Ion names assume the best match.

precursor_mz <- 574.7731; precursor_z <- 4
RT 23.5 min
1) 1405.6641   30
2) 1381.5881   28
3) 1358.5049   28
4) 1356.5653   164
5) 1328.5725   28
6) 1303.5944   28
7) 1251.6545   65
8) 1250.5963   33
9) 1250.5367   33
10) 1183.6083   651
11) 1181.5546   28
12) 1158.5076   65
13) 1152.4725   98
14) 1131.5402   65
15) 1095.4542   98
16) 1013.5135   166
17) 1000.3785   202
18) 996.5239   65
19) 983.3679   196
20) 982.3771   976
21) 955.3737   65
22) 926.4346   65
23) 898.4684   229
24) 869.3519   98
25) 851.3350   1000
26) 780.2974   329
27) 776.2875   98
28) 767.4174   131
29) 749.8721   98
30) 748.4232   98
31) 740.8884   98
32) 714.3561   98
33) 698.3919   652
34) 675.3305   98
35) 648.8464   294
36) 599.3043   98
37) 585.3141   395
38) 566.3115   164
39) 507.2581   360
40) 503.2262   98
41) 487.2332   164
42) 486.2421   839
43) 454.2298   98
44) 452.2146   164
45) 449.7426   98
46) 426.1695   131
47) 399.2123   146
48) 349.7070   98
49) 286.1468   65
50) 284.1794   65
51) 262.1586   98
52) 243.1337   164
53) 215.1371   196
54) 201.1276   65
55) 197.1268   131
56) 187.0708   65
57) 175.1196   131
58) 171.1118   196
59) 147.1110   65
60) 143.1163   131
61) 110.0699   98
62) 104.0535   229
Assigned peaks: y1 (175.1196), y3 (399.2123), y4 (486.2421), y5 (585.3141), y6 (698.3919), y6²⁺ (349.7070), y8 (898.4684), y8²⁺ (449.7426), y9 (1013.5135), y9²⁺ (507.2581), y11 (1183.6083), y12²⁺ (648.8464), y13²⁺ (714.3561), b2 (243.1337), b7 (869.3519), b8 (1000.3785), y14-H2O²⁺ (740.8884), b6-H2O (780.2974), b7-H2O (851.3350), b7-H2O²⁺ (426.1695), b8-H2O (982.3771), b9-H2O (1095.4542), b10-H2O (1152.4725), a2 (215.1371), internal-LG (171.1118), internal-DA (187.0708), imm M (104.0535), imm H (110.0699)
Top hit: EIEEHC(cam)AMLGLDAELVSHSR (0.99)
Monoisotopic mass: 2295.0624 Da | Intensity explained: 74% | Bond coverage: 11 of 19 | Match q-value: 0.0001 | Order not shown by the fragments: E1-I2, E3-A7, G10-L11, A13-E14, H18-S19

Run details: Sample details: organism: Schwanniomyces etchellsii; strain: CECT 11406; material: yeast cells. Digestion was done with trypsin. These spectra were measured on TripleTOF 6600+.